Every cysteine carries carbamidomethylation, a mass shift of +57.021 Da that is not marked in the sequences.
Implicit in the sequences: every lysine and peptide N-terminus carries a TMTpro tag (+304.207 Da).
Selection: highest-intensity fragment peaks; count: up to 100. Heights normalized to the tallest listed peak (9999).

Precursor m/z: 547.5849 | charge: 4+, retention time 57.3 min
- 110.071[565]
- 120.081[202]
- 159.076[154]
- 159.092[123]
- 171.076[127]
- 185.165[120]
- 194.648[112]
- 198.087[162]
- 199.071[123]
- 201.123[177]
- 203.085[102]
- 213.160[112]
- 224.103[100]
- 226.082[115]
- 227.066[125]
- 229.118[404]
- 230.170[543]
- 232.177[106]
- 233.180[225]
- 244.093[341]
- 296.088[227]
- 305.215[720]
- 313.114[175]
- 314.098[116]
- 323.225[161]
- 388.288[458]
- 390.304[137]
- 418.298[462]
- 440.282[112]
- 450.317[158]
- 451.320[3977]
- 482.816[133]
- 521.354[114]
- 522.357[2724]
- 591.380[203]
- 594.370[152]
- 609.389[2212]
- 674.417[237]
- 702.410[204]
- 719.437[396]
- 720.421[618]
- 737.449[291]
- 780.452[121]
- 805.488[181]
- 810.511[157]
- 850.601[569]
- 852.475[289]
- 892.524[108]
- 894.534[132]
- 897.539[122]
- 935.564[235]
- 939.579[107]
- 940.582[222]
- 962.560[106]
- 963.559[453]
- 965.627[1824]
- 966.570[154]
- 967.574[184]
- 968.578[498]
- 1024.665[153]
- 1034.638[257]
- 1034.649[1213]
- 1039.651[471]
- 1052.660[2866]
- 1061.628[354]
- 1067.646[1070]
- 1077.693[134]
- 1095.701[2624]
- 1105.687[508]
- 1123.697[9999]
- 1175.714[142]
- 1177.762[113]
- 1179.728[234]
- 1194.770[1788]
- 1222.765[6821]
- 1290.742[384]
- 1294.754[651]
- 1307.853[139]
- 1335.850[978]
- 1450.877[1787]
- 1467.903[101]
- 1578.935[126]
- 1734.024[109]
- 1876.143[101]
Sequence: LKDSAVLDQSAK
Estimated probability: 0.99
Mods: only the fixed ones; Theoretical neutral mass: 2186.3092 Da; Mass error: +0.6 ppm; Share of listed intensity explained: 79%; Bond coverage: 11 of 11; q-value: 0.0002; Precursor neutral mass: 2186.310 Da
Peak annotations: 159.076 is internal-SA; 185.165 is internal-VL-CO; 201.123 is internal-LD-CO; 213.160 is internal-VL; 229.118 is internal-LD; 244.093 is internal-DQ; 305.215 is whole tag; 390.304 is a1+; 418.298 is b1+; 451.320 is y1+; 522.357 is y2+; 591.380 is y3-H2O+; 609.389 is y3+; 719.437 is y4-H2O+; 720.421 is y4-NH3+; 737.449 is y4+; 850.601 is b2+; 852.475 is y5+; 965.627 is b3+; 1024.665 is a4+; 1034.649 is b4-H2O+; 1052.660 is b4+; 1095.701 is a5+; 1105.687 is b5-H2O+; 1123.697 is b5+; 1194.770 is a6+; 1222.765 is b6+; 1307.853 is a7+; 1335.850 is b7+; 1450.877 is b8+; 1578.935 is b9+

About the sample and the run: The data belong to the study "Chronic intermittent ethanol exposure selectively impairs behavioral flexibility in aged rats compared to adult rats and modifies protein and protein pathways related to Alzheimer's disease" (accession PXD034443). Taxon: Rattus norvegicus. Conditions of this sample: material: hippocampus; time: young adult (8 weeks old at start); tmt mix: ethanol gavage and water gavage rats; fraction: 10. Peptides were produced with trypsin as the protease. Instrument of acquisition: Q Exactive HF.